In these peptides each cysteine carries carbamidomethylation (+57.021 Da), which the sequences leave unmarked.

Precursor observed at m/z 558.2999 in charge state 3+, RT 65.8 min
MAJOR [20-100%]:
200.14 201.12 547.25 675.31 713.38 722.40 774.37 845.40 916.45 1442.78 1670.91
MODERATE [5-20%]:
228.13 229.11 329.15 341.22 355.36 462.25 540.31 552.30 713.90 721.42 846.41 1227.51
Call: NLLTTTLAAVQEENR (prob. 99%)
PTMs: none
Intensity explained: 38%
Backbone bonds with an ion: 6 of 14
Source protein: Centrosomin's beautiful sister, isoform A (Golgin97, Q7K4K7)
Protein's organism: Drosophila melanogaster
Stretches of unproven order: N1-L2, T4-L7, E12-R15
Peak identities: 200.14 (a2) | 228.13 (b2) | 329.15 (y5-H2O 2+) | 341.22 (b3) | 547.25 (y4) | 552.30 (p-H2O 3+) | 675.31 (y5) | 774.37 (y6) | 916.45 (y8)

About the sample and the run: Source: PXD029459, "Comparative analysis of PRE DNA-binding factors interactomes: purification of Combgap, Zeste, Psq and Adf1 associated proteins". Species: Drosophila melanogaster. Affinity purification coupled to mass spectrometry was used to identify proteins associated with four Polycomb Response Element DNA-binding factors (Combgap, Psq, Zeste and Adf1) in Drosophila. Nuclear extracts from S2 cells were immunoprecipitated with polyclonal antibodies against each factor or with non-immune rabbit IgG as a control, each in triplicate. The sample: strain: S2 cells; material: nuclear extract; extract: immunoprecipitation eluate. Enzyme: trypsin. Measured on Orbitrap Fusion Lumos.